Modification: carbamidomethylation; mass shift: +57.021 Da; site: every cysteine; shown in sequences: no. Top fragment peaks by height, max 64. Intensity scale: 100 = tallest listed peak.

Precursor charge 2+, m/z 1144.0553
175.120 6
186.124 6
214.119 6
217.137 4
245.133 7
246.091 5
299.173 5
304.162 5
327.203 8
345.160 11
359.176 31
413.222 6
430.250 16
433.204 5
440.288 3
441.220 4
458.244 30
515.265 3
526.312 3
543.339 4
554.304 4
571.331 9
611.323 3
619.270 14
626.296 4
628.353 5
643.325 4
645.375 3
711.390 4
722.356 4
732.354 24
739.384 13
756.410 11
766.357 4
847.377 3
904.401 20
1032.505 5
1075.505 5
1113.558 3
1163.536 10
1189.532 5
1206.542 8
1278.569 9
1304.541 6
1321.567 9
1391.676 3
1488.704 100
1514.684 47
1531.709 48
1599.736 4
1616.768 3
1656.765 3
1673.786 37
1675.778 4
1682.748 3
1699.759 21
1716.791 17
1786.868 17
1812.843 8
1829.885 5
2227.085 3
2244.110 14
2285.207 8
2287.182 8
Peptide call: IMNVLGQPIDMK[Carbamyl]GDIGEEER
ID confidence: 0.90
Formula: C95H159N27O34S2
Calculated mass: 2286.0984 Da
Error: -1.0 ppm
Explained intensity: 61%
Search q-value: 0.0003
From protein: ATP synthase subunit beta (atpD, A0ABD0BT61)
Location: 88-107
Precursor neutral mass: 2286.096 Da
Residues whose order the peaks leave open: I1-M2, P8-I9, G16-E17
Matched peaks: 1531.71 y13 | 1514.68 y13-NH3 | 359.18 b3 | 458.24 b4 | 732.35 y6 | 1699.76 y15-NH3 | 904.40 y8 | 1716.79 y15 | 430.25 a4 | 619.27 y5 | 739.38 b7-NH3 | 345.16 int. MNV | 756.41 b7 | 1321.57 y11 | 571.33 b5 | 1812.84 y16-NH3 | 327.20 int. NVL | 1206.54 y10 | 245.13 b2 | 214.12 int. NV | 1304.54 y11-NH3 | 186.12 int. NV-CO | 175.12 y1 | 1829.89 y16 | 299.17 int. LGQ | 433.20 y3 | 246.09 int. MN | 1075.51 y9 | 304.16 y2 | 628.35 b6 | 217.14 a2 | 554.30 b5-NH3 | 766.36 y13 2+ | 441.22 b4-NH3 | 611.32 b6-NH3 | 847.38 y7

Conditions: The analysed material came from Enterobacter cloacae. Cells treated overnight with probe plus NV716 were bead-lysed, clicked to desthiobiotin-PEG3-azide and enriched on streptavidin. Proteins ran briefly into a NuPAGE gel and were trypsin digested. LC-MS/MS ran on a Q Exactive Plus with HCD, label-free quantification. Protein cleavage by trypsin. The peptides were measured on Q Exactive Plus. The peak lists were processed by MaxQuant, which moves fragments of known charge to their 1+ m/z.